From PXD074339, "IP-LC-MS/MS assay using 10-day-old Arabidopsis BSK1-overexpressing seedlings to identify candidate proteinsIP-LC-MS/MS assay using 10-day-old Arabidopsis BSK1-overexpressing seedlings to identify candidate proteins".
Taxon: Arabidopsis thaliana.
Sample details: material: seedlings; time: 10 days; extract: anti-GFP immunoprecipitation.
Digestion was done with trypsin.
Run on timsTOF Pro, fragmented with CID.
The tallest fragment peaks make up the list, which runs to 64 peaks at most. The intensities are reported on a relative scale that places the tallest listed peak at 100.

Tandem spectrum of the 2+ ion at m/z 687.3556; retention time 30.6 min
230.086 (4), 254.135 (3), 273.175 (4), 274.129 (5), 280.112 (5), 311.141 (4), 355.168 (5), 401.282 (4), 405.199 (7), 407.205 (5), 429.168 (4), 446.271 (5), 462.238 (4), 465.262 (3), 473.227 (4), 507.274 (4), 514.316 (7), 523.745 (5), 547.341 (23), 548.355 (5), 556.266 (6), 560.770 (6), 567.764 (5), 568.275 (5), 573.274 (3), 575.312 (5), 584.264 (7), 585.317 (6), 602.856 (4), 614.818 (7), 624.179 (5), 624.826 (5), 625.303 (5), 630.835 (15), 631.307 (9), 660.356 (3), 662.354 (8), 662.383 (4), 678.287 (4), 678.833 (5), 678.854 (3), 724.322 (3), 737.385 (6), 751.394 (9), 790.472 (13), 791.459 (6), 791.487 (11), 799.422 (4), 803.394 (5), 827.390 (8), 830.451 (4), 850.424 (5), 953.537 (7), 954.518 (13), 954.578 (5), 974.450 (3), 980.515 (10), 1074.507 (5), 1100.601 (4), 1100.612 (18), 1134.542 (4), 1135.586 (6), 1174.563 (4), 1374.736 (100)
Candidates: {"IC(cam)FYKDFKPR": "near certain"}
PTMs: carbamidomethylation on C2
Formula: C65H96N16O15S
Monoisotopic mass: 1372.6962 Da
Precursor mass error: +0.3 ppm
Intensity explained: 22%
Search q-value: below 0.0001
Order not shown by the fragments: K8-R10
Peak identities: [(274.129, "b2"), (405.199, "b6-H2O++"), (547.341, "y4"), (556.266, "a4"), (584.264, "b4"), (630.835, "y9++"), (662.383, "y5"), (678.854, "p-NH3++"), (790.472, "y6"), (827.390, "b6"), (953.537, "y7"), (974.450, "b7"), (1100.601, "y8")]